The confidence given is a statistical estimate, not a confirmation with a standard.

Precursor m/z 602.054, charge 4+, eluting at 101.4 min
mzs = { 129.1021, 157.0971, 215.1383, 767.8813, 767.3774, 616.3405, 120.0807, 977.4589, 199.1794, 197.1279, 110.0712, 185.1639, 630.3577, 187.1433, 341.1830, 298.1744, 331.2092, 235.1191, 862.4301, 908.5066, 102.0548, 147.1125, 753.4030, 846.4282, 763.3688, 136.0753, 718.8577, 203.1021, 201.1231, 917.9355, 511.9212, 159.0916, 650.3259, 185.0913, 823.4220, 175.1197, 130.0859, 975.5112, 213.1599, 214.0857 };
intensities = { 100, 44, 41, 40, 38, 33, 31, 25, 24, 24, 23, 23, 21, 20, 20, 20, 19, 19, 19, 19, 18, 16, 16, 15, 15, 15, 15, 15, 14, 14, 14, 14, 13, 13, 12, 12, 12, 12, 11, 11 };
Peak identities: 175.1197 (y1), 331.2092 (y3), 616.3405 (y6), 753.4030 (y7), 650.3259 (y12++), 718.8577 (y13++), 767.3774 (y14++), 511.9212 (y14+++), 917.9355 (y16++), 157.0971 (b2), 341.1830 (b4-H2O), 129.1021 (a2), 185.0913 (int(TT-H2O)), 185.1639 (int(IV-CO)), 187.1433 (int(TI-CO)), 197.1279 (int(TI-H2O)), 201.1231 (int(VT)), 203.1021 (int(TT)), 213.1599 (int(IV)), 215.1383 (int(TI)), 235.1191 (int(PH)), 102.0548 (Imm-E), 110.0712 (Imm-H), 120.0807 (Imm-F), 159.0916 (Imm-W), 767.8813 (y14++ iso1)
Suggested sequence: GVTTIVWDPHEFGNVHGLDGVR [fairly high, 90%]
Monoisotopic mass: 2404.1924 Da
Share of listed intensity explained: 73%

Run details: Protein cleavage by trypsin. Run on Orbitrap Exploris 480, fragmented with HCD.